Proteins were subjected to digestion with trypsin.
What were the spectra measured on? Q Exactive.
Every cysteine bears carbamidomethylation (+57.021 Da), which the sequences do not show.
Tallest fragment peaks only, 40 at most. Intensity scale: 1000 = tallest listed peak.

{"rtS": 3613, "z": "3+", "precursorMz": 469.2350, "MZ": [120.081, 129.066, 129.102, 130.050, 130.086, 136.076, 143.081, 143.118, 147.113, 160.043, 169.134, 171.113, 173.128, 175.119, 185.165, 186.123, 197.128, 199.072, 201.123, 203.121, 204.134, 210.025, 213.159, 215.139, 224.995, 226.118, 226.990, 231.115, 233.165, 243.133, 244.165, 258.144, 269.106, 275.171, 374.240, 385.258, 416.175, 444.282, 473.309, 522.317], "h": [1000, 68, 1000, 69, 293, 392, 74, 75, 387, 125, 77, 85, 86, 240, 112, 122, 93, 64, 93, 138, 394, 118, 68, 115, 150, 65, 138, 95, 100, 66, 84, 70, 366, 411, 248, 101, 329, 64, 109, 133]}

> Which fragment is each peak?
- 147.113: y1 +K
- 204.134: y2 +G
- 275.171: y3 +A
- 374.240: y4 +V
- 473.309: y5 +V
- 269.106: b2 +MH
- 416.175: b3 +F
- 129.102: y1-H2O
- 130.086: y1-NH3
- 186.123: y2-H2O
- 258.144: y3-NH3
- 129.066: int AG
- 143.118: int LG-CO
- 171.113: int LG
- 203.121: int MV-CO
- 231.115: int MV
- 120.081: imm. F

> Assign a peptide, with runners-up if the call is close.
MHFLGSEMVVAGK
Assignment confidence: 0.99

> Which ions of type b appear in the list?
b2 and b3.